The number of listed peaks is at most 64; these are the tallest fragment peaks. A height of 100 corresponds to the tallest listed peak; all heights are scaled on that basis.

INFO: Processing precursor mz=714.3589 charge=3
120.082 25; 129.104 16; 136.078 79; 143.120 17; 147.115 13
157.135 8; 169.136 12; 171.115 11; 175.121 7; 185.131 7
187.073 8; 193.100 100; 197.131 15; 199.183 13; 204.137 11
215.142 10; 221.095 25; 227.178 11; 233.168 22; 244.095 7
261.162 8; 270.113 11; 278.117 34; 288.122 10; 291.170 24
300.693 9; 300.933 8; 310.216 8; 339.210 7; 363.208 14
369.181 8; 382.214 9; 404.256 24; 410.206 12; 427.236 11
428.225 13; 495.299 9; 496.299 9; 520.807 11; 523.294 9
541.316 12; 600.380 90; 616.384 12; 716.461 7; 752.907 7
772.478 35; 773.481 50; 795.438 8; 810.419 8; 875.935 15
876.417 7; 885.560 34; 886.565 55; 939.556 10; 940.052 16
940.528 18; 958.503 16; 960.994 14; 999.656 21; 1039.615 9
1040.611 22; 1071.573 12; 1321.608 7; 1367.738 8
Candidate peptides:
- GYGIMN(deam)HTFDQYLPVLSGK: 98%
PTMs: deamidation on N6
Calculated monoisotopic mass: 2140.0299 Da
Error: +11.6 ppm
Protein: Large ribosomal subunit assembly factor BipA (typA, A0A2R8A0V0)
Position in protein: 465-483
Organism: Carnobacterium divergens
Peak annotations:
120.082 25 "Imm-F"; 129.104 16 "y1-H2O"; 136.078 79 "Imm-Y"; 143.120 17 "GI-CO internal"; 147.115 13 "y1"
157.135 8 "?"; 169.136 12 "PV-CO internal"; 171.115 11 "GI internal"; 175.121 7 "?"; 185.131 7 "?"
187.073 8 "?"; 193.100 100 "a2"; 197.131 15 "PV internal"; 199.183 13 "?"; 204.137 11 "y2"
215.142 10 "?"; 221.095 25 "b2"; 227.178 11 "?"; 233.168 22 "?"; 244.095 7 "DQ internal"
261.162 8 "?"; 270.113 11 "?"; 278.117 34 "b3"; 288.122 10 "?"; 291.170 24 "y3"
300.693 9 "y6^2"; 300.933 8 "?"; 310.216 8 "LPV internal"; 339.210 7 "?"; 363.208 14 "?"
369.181 8 "?"; 382.214 9 "?"; 404.256 24 "y4"; 410.206 12 "?"; 427.236 11 "?"
428.225 13 "?"; 495.299 9 "?"; 496.299 9 "?"; 520.807 11 "?"; 523.294 9 "?"
541.316 12 "?"; 600.380 90 "y6"; 616.384 12 "?"; 716.461 7 "?"; 752.907 7 "y13^2"
772.478 35 "?"; 773.481 50 "?"; 795.438 8 "?"; 810.419 8 "y14^2"; 875.935 15 "y15^2"
876.417 7 "?"; 885.560 34 "?"; 886.565 55 "?"; 939.556 10 "?"; 940.052 16 "?"
940.528 18 "?"; 958.503 16 "?"; 960.994 14 "y17^2"; 999.656 21 "?"; 1039.615 9 "?"
1040.611 22 "?"; 1071.573 12 "?"; 1321.608 7 "?"; 1367.738 8 "y12"

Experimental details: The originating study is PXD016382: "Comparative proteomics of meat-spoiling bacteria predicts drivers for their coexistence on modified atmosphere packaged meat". Experimental condition: material: bacterial cells; medium: meat simulation medium; time: exponential growth phase. Proteolysis: trypsin. The peptide ions were fragmented by HCD; the mass spectrometer was Q Exactive HF-X.